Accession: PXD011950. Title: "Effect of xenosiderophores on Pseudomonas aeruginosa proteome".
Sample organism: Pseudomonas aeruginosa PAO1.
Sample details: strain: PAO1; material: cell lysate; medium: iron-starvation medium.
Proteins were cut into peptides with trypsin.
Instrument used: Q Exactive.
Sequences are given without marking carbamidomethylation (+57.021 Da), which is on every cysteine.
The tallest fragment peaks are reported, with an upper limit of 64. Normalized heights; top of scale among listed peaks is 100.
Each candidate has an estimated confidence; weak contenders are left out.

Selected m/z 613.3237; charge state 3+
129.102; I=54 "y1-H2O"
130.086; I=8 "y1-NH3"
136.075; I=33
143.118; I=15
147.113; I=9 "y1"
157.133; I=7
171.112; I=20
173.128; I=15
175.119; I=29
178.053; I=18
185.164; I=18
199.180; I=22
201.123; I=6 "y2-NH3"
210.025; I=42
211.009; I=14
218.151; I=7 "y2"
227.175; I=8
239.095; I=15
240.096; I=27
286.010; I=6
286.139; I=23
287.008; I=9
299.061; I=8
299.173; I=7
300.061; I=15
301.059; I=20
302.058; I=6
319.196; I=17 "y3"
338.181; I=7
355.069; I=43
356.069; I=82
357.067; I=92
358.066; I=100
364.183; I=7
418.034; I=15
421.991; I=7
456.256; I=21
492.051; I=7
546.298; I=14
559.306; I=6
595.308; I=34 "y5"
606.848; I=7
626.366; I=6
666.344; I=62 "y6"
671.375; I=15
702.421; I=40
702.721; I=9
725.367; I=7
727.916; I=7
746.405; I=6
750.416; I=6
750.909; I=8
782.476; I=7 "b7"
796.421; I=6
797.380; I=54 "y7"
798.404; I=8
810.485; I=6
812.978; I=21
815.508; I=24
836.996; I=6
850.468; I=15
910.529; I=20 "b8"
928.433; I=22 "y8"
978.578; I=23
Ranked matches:
1) LKLNAIEQMMAFETAK [0.98]
Modifications: none | Theoretical neutral mass: 1836.9478 Da | Precursor error: +0.8 ppm | Explained intensity: 23% | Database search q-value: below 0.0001 | Protein: Fatty acid oxidation complex subunit alpha (fadB, Q9HZJ2) | Location: 223-238 | Neutral mass: 1836.949 Da
Apparently also in the isolation window: LGDVLSYLYLGSAALKR (3+, m/z 613.68): b2 171.112, y1 175.119, b3 286.139, y7 702.421, y8 815.508, y9 978.578